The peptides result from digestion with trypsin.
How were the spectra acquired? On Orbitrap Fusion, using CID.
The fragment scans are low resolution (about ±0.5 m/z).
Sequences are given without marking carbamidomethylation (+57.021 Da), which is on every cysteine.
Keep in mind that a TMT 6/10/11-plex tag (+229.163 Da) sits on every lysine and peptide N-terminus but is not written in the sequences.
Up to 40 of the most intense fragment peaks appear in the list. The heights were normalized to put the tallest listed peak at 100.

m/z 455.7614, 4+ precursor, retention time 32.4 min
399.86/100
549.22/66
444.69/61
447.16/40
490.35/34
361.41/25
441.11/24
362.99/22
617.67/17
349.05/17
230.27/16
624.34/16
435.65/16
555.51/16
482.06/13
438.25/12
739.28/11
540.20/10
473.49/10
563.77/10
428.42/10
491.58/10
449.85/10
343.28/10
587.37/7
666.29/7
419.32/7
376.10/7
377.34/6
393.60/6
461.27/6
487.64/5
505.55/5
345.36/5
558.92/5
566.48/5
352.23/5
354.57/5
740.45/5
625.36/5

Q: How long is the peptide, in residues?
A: A total of 11 residues.

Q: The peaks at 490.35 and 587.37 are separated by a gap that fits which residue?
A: The gap equals 97.02 and corresponds to proline (P), which has a residue mass of 97.05.

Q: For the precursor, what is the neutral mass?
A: Subtract 1.00728 from the m/z and multiply the result by 4: 1819.016 Da.

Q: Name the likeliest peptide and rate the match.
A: FIPHKDYTANR (99%)

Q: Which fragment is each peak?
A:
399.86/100 b6 3+
549.22/66 y7 2+
444.69/61 y9 3+
447.16/40 unknown
490.35/34 b2
361.41/25 b5 3+ or y6-H2O 2+
441.11/24 unknown
362.99/22 b4 2+
617.67/17 y8 2+
349.05/17 unknown
230.27/16 unknown
624.34/16 y5
435.65/16 unknown
555.51/16 unknown
482.06/13 unknown
438.25/12 unknown
739.28/11 y6
540.20/10 unknown
473.49/10 unknown
563.77/10 unknown
428.42/10 unknown
491.58/10 unknown
449.85/10 unknown
343.28/10 y3-NH3
587.37/7 b3
666.29/7 unknown
419.32/7 unknown
376.10/7 unknown
377.34/6 unknown
393.60/6 unknown
461.27/6 y4
487.64/5 unknown
505.55/5 unknown
345.36/5 unknown
558.92/5 unknown
566.48/5 unknown
352.23/5 unknown
354.57/5 unknown
740.45/5 y6 M+1
625.36/5 y5 M+1

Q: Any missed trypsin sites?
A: Total missed: 1 (after K5).

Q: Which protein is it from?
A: Mini-chromosome maintenance complex-binding protein (MCMBP, Q9BTE3), residues 432 to 442.

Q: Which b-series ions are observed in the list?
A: b2, b3, b4 and b6.

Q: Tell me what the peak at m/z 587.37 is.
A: m/z 587.37 = b3; the first 3 residues (FIP), charge 1+.